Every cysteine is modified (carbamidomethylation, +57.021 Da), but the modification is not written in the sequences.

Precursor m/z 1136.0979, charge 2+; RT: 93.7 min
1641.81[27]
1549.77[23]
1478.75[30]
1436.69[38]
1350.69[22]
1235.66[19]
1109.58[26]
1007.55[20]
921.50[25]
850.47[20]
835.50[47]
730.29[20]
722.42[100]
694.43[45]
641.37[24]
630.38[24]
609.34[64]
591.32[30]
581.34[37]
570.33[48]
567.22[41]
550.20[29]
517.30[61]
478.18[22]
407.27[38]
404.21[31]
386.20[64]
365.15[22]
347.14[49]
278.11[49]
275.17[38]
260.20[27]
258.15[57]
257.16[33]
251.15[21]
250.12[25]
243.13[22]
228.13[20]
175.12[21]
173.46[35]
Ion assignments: 275.17 = y2 | 404.21 = y3 | 517.30 = y4 | 630.38 = y5 | 850.47 = y7 | 921.50 = y8 | 1436.69 = y13 | 1549.77 = y14 | 609.34 = b6 | 722.42 = b7 | 835.50 = b8 | 1007.55 = b10 | 1235.66 = b12 | 1350.69 = b13 | 1478.75 = b15 | 1641.81 = b16 | 257.16 = y2-H2O | 258.15 = y2-NH3 | 386.20 = y3-H2O | 591.32 = b6-H2O | 581.34 = a6 | 694.43 = a7 | 243.13 = internal-IE | 251.15 = internal-HL
Best match: IGVTTHLIGDEVDAGYIIEQK - confident
Chemical formula: C101H163N25O34 | Calculated mass: 2270.1794 Da | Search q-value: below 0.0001 | Protein: phosphoribosylglycinamide formyltransferase 1 (purN, D5RFG8) | Location: 133-153 | Taxon: Fusobacterium nucleatum | Precursor neutral mass: 2270.181 Da | Order taken from the database: I1-H6, G9-D10, E11-V12, Q20-K21

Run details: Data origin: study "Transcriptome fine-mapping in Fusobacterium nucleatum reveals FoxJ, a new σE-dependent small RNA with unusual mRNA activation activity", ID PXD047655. The sample was prepared from Fusobacterium nucleatum subsp. nucleatum ATCC 23726. Sample conditions: strain: ATCC 23726; material: cells; genome: NZ_CP028109.1. The protease here was trypsin. Peptides were fragmented with HCD and the spectra were recorded on Orbitrap Fusion.